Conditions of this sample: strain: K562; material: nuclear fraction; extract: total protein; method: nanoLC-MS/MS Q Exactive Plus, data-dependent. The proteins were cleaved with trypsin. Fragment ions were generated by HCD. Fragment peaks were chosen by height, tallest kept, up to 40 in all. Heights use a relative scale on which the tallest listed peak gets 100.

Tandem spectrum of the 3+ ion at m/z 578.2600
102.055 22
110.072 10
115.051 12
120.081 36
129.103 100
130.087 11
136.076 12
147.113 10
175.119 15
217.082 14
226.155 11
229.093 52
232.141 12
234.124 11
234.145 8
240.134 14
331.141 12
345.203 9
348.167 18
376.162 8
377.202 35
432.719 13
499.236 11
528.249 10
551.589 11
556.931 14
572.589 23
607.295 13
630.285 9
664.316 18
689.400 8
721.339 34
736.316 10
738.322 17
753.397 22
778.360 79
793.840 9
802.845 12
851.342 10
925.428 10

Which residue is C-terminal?
Lysine, symbol K.

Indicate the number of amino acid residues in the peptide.
A total of 14 residues.

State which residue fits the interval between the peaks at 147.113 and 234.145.
For a gap of 87.032, the match is serine (S), with residue mass 87.032.

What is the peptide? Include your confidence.
KESEFDDEPKFM[Oxidation]SK
Certainty: fairly confident

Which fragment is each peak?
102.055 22 immonium E
110.072 10 ?
115.051 12 ?
120.081 36 immonium F
129.103 100 y1-H2O
130.087 11 y1-NH3
136.076 12 ?
147.113 10 y1
175.119 15 ?
217.082 14 ?
226.155 11 ?
229.093 52 ?
232.141 12 ?
234.124 11 ?
234.145 8 y2
240.134 14 b2-H2O
331.141 12 ?
345.203 9 y6-CH4SO^2
348.167 18 ?
376.162 8 ?
377.202 35 y6^2
432.719 13 y7-H2O^2
499.236 11 y8^2
528.249 10 y4
551.589 11 ?
556.931 14 parent-CH4SO^3
572.589 23 parent-NH3^3
607.295 13 ?
630.285 9 y10^2
664.316 18 ?
689.400 8 y6-CH4SO
721.339 34 ?
736.316 10 b6
738.322 17 y12^2
753.397 22 y6
778.360 79 ?
793.840 9 b13^2
802.845 12 y13^2
851.342 10 b7
925.428 10 ?
Further peaks fit a co-eluting peptide: GGNFGGGGGNFGR, charge 2, m/z 577.26; its peaks: b2 115.051 | y1 175.119 | b3 229.093 | y2 232.141 | b4 376.162 | y6 607.295 | y7 664.316 | y8 721.339 | y9 778.360 | y10 925.428